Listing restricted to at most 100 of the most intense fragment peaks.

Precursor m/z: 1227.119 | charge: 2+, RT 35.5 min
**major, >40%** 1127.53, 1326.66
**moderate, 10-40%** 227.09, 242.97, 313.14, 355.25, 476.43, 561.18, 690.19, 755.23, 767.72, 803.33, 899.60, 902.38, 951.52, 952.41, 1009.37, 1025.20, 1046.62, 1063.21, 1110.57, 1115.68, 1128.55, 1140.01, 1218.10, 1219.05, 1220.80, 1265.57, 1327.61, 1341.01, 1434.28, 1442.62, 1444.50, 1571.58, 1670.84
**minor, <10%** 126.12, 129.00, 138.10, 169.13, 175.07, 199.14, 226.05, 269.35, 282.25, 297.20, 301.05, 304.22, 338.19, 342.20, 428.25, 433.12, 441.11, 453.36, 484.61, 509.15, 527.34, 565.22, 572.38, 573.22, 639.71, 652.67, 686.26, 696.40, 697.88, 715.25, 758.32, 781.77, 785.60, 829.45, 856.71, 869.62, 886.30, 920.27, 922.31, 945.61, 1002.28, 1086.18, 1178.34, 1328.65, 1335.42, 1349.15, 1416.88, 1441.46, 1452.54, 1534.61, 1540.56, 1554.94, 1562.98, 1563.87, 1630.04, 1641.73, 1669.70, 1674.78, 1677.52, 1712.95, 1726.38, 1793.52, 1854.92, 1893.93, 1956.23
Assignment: VVNQGTGKDLDPNNVVIEQEER (0.99)
Modified residues: none
Backbone bonds with an ion: 15 of 21
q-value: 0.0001
Species: Mus musculus
Precursor neutral mass: 2452.223 Da
Fragment matches: {"175.07": "y(1)", "304.22": "y(2)", "433.12": "y(3)", "561.18": "y(4)", "690.19": "y(5)", "803.33": "y(6)", "902.38": "y(7)", "1115.68": "y(9)", "1326.66": "y(11)", "1669.70": "y(14)", "1854.92": "y(16)", "199.14": "b(2)", "313.14": "b(3)", "441.11": "b(4)", "1127.53": "b(11)", "1452.54": "b(14)", "1140.01": "b(21)++", "1110.57": "b(11)-NH3", "1534.61": "b(15)-NH3", "899.60": "y(15)++ or b(9)", "1218.10": "prec-H2O++", "1128.55": "b(11) 13C", "1327.61": "y(11) 13C"}

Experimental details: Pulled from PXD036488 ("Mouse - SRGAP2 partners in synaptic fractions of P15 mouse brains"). Sample source (organism): Mus musculus. Experimental condition: strain: Swiss; material: brain synaptic membrane fraction; time: postnatal day 15; extract: co-immunoprecipitation, on-bead tryptic digest. Enzymatic digestion was performed using trypsin. The fragmentation method was HCD, and the measurements were made on Orbitrap Fusion. Fragments were measured at unit resolution, so match them within 0.5 m/z.